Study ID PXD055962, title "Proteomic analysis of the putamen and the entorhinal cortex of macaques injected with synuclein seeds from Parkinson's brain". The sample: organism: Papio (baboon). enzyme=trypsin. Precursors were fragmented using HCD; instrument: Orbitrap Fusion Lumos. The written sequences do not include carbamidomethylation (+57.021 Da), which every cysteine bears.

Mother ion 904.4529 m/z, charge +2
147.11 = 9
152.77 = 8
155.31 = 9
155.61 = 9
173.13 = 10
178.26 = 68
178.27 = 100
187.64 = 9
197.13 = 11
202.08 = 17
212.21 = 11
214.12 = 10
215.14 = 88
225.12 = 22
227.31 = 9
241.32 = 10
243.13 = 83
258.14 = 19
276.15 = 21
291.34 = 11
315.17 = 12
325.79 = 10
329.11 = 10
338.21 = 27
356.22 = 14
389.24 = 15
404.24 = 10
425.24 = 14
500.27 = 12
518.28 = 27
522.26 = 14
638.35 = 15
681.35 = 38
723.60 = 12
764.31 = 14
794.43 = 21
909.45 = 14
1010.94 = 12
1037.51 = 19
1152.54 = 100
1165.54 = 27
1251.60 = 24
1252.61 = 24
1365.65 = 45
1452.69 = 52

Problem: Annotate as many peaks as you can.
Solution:
147.11,y1
202.08,SN internal
214.12,NV internal
215.14,a2
225.12,b2-H2O
243.13,b2
258.14,y2-H2O
276.15,y2
315.17,LSN internal
338.21,b3-H2O
356.22,b3
389.24,y3
425.24,b4-H2O
500.27,y4-H2O
518.28,y4
638.35,b6-H2O
681.35,y5
794.43,y6
909.45,y7
1037.51,y8
1152.54,y9
1251.60,y10
1252.61,y10 isotope
1365.65,y11
1452.69,y12

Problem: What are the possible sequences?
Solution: ELLSNVDQDIYELEK [99%]